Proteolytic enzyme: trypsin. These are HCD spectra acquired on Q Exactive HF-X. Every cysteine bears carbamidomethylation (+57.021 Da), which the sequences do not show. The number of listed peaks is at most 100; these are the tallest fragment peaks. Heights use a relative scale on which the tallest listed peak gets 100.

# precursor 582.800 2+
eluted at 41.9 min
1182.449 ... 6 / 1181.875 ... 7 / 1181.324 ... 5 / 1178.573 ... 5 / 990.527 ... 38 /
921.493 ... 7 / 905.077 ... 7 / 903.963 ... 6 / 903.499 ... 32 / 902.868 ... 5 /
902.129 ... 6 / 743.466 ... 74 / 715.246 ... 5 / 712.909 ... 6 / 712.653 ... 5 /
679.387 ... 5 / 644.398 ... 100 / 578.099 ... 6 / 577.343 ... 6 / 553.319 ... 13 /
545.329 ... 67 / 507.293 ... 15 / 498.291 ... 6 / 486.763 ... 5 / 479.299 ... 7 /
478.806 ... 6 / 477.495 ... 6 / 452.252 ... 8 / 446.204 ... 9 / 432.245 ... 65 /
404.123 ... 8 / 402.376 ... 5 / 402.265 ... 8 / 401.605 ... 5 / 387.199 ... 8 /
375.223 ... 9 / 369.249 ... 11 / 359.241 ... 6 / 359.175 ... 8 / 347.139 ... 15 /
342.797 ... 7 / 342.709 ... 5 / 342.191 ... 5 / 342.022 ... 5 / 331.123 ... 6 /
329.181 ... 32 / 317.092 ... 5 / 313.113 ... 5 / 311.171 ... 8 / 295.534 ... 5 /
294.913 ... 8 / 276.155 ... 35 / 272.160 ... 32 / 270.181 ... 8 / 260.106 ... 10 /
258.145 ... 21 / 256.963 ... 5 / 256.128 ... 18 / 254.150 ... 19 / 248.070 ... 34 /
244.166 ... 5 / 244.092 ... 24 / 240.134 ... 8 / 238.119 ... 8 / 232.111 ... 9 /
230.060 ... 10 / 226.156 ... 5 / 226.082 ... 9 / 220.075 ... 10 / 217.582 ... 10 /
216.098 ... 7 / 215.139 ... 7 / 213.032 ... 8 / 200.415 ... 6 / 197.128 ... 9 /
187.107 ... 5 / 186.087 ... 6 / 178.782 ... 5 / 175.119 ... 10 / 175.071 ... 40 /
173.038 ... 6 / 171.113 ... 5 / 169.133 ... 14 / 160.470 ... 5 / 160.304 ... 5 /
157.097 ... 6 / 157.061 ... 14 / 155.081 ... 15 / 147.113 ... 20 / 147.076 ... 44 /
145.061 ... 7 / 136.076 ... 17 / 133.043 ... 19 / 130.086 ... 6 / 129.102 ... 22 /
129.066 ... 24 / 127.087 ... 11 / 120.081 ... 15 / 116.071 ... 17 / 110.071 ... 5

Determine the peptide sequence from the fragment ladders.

For precursor m/z 582.800 and charge 2+: neutral mass 1163.585 Da.

y ions: C-terminus first, starting mass water plus a proton (19.018):
y1 147.113: +128.095 = K
y2 276.155: +129.042 = E
y3 375.223: +99.068 = V
y4 432.245: +57.022 = G
y5 545.329: +113.084 = L/I
y6 644.398: +99.069 = V
y7 743.466: +99.068 = V
y8 903.499: +160.033 = C(+57.02)
y9 990.527: +87.028 = S
Last y ion to whole peptide (MH+): 174.07 = perhaps S + S

Result: {174.07}SCVVLGVEK, incomplete where a mass is shown. Any L could be I.

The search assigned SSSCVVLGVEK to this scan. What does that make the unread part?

174.07 Da is SS, whose residues add up to 174.064.
The peptide's calculated mass is 1163.586 Da.

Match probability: 99%
Ions assigned:
| m/z | ion |
|---|---|
| 644.40 | y6 |
| 743.47 | y7 |
| 545.33 | y5 |
| 432.25 | y4 |
| 147.08 | a2 |
| 175.07 | b2 |
| 990.53 | y9 |
| 276.16 | y2 |
| 248.07 | int SC |
| 903.50 | y8 |
| 244.09 | b3-H2O |
| 129.10 | y1-H2O |
| 258.15 | y2-H2O |
| 147.11 | y1 |
| 133.04 | immonium C(cam) |
| 347.14 | int SCV |
| 157.06 | b2-H2O |
| 369.25 | int VVLG |
| 220.08 | int SC-CO |
| 260.11 | int CV |
| 230.06 | int SC-H2O |
| 232.11 | int CV-CO |
| 375.22 | y3 |
| 446.20 | int SCVV |
| 452.25 | y8 2+ |
| 270.18 | int VLG |
| 404.12 | b4-H2O |
| 359.18 | int CVV |
| 130.09 | y1-NH3 |
| 157.10 | int GV |
| 486.76 | y9-H2O 2+ |
| 171.11 | int LG |